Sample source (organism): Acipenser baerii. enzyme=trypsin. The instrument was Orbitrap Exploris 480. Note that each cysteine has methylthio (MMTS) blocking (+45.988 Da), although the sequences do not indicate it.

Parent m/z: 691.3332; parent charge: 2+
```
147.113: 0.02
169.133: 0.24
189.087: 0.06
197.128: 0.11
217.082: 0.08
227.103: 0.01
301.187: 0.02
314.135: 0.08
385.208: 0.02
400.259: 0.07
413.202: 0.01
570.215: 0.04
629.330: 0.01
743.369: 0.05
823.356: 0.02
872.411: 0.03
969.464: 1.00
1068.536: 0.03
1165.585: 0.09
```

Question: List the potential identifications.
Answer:
1) SEPVPENNDGPVK (very strong)

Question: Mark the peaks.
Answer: {"969.464": "y9", "169.133": "int(PV-28)", "197.128": "int(PV)", "1165.585": "y11", "217.082": "b2", "314.135": "b3", "400.259": "y4", "189.087": "a2", "743.369": "y7", "570.215": "int(PENND)", "872.411": "y8", "1068.536": "y10", "147.113": "y1", "385.208": "a4", "227.103": "int(EP)", "413.202": "b4", "629.330": "y6"}

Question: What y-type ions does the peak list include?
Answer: y1, y4, y6, y7, y8, y9, y10 and y11.

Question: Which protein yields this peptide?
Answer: Protein disulfide-isomerase (EOD39_21347, A0A444USX7, Acipenser ruthenus), residues 669 to 681; number of other genes with the same peptide: 2.